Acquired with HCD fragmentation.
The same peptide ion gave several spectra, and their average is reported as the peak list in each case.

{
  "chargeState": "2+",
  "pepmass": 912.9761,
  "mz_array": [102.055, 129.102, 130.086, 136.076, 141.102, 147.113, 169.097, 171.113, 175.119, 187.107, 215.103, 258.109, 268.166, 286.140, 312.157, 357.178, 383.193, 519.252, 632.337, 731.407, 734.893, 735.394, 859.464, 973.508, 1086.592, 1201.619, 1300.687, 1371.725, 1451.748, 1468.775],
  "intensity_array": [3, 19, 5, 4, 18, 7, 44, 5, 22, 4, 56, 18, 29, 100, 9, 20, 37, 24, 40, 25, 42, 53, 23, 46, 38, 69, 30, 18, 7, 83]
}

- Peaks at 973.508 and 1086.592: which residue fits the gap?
  A difference of 113.084 is observed; it matches leucine or isoleucine (L/I), residue mass 113.084.

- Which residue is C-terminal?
  Arginine, R.

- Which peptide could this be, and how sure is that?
  VDAAPAVDLNQVLNETR - 0.99

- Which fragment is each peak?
  175.119,y1
519.252,y4
632.337,y5
731.407,y6
859.464,y7
973.508,y8
1086.592,y9
1201.619,y10
1300.687,y11
1371.725,y12
1468.775,y13
734.893,y13++
215.103,b2
286.140,b3
357.178,b4
1451.748,y13-NH3
187.107,a2
141.102,internal AP-CO
169.097,internal AP
171.113,internal AV
258.109,internal DAA
268.166,internal PAV
383.193,internal PAVD
102.055,Imm-E
735.394,y13++ iso1